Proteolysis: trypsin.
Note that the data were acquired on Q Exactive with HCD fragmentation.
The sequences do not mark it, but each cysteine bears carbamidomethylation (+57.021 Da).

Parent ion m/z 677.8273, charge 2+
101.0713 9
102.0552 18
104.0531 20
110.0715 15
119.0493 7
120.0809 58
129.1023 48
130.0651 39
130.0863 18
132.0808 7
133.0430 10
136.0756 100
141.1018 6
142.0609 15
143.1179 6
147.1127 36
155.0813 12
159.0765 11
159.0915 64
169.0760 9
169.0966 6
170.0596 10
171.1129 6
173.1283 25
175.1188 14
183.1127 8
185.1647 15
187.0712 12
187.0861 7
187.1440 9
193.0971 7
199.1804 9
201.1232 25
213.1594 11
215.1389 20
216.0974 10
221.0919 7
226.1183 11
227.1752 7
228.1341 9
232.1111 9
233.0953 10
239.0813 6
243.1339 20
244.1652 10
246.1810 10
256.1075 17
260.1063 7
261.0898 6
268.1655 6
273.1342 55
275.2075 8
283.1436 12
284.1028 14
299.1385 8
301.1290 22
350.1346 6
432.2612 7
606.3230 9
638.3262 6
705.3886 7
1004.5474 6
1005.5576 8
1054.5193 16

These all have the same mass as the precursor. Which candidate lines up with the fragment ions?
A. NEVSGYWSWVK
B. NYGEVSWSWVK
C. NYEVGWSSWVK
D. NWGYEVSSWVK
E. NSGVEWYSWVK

D
Counting the matched b and y ions gives 3 for A, 3 for B, 4 for C, 7 for D and 3 for E.

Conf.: confident, 98%
Matched peaks:
imm(E)	102.06
y1-H2O	129.10
y1-NH3	130.09
imm(Y)	136.08
y1	147.11
imm(W)	159.09
y2	246.18
a2	273.13
b2-NH3	284.10
b2	301.13
int GYE	350.13
y3	432.26
y5	606.32
y6	705.39
y9	1054.52